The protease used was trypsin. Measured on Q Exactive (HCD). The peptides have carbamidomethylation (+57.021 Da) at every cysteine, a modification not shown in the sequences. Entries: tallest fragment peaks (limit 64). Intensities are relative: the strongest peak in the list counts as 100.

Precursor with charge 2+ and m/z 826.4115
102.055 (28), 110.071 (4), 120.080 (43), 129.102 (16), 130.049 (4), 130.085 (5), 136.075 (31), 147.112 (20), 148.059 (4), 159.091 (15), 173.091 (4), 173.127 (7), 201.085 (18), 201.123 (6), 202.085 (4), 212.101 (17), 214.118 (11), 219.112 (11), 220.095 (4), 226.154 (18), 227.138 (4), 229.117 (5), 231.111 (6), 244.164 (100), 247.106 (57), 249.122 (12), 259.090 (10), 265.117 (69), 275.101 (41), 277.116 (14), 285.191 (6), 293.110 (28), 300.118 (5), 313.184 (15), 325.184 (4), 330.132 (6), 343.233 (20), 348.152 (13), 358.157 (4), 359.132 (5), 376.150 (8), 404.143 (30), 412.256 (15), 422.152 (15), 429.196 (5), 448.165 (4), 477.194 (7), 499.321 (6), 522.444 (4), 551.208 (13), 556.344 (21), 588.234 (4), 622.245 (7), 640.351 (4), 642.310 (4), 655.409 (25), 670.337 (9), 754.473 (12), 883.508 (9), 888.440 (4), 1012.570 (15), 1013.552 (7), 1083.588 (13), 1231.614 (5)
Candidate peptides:
1. EYEFAEEVVGGVVPK (confident)
Modified residues: none
Elemental formula: C76H114N16O25
Calculated mass: 1650.8141 Da
Precursor mass error: -3.4 ppm
Bonds covered: 12 of 14
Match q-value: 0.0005
Precursor neutral mass: 1650.808 Da
Residues the ladder does not order: E1-Y2, G11-V12
Peaks accounted for:
102.055 28 a1
110.071 4 unassigned
120.080 43 immonium F
129.102 16 y1-H2O
130.049 4 unassigned
130.085 5 y1-NH3
136.075 31 immonium Y
147.112 20 y1
148.059 4 unassigned
159.091 15 unassigned
173.091 4 AE-CO internal
173.127 7 unassigned
201.085 18 AE internal
201.123 6 EV-CO internal
202.085 4 unassigned
212.101 17 unassigned
214.118 11 VGG internal
219.112 11 FA internal
220.095 4 unassigned
226.154 18 y2-H2O
227.138 4 y2-NH3
229.117 5 EV internal
231.111 6 unassigned
244.164 100 y2
247.106 57 unassigned
249.122 12 EF-CO internal
259.090 10 EE internal
265.117 69 a2
275.101 41 b2-H2O
277.116 14 EF internal
285.191 6 unassigned
293.110 28 b2
300.118 5 unassigned
313.184 15 VVGG internal
325.184 4 unassigned
330.132 6 unassigned
343.233 20 y3
348.152 13 EFA internal
358.157 4 EEV internal
359.132 5 unassigned
376.150 8 unassigned
404.143 30 b3-H2O
412.256 15 unassigned
422.152 15 b3
429.196 5 AEEV internal
448.165 4 unassigned
477.194 7 EFAE internal
499.321 6 y5
522.444 4 unassigned
551.208 13 b4-H2O
556.344 21 y6
588.234 4 unassigned
622.245 7 b5-H2O
640.351 4 unassigned
642.310 4 unassigned
655.409 25 y7
670.337 9 unassigned
754.473 12 y8
883.508 9 y9
888.440 4 unassigned
1012.570 15 y10
1013.552 7 unassigned
1083.588 13 y11
1231.614 5 unassigned